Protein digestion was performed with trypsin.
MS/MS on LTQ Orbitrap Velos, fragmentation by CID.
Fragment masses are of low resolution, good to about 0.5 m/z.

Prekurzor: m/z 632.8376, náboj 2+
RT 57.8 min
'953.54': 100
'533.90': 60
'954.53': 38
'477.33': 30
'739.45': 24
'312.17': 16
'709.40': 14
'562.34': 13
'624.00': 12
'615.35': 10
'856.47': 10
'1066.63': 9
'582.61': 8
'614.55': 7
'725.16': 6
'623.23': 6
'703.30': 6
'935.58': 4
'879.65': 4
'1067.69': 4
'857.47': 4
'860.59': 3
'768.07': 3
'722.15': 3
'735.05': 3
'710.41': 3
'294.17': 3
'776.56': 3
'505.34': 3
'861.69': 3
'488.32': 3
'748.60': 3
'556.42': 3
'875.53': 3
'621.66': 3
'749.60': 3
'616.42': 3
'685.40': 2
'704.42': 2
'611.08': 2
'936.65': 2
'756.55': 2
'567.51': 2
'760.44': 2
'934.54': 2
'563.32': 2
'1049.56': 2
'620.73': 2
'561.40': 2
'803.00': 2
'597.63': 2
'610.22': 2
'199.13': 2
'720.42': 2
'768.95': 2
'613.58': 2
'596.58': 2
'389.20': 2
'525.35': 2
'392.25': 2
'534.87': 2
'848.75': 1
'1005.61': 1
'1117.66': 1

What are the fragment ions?
y_5 (505.34) | y_6 (562.34) | y_7 (709.40) | y_8 (856.47) | y_9 (953.54) | y_9++ (477.33) | y_10 (1066.63) | y_10++ (533.90) | b_2 (199.13) | b_3 (312.17) | b_5 (556.42) | b_6 (703.30) | b_7 (760.44) | b_9 (934.54) | y_5-NH3 (488.32) | y_9-H2O (935.58) | y_10-NH3 (1049.56) | b_3-H2O (294.17) | b_6-H2O (685.40) | precursor-H2O++ (624.00) | y_6 iso1 (563.32) | b_6 iso1 (704.42) | y_7 iso1 (710.41) | y_8 iso1 (857.47) | y_9-H2O iso1 (936.65) | y_9 iso1 (954.53) | y_10 iso1 (1067.69)

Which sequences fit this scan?
TPLPFFGSSVGR (99%)

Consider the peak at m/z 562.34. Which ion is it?
At m/z 562.34 the ion is y_6, which denotes the last 6 residues (GSSVGR), charge 1+.

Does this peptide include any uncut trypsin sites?
Zero missed sites.

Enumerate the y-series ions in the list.
y5, y6, y7, y8, y9 and y10.

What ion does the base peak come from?
At m/z 953.54 the ion is y_9, which denotes the last 9 residues (PFFGSSVGR), charge 1+.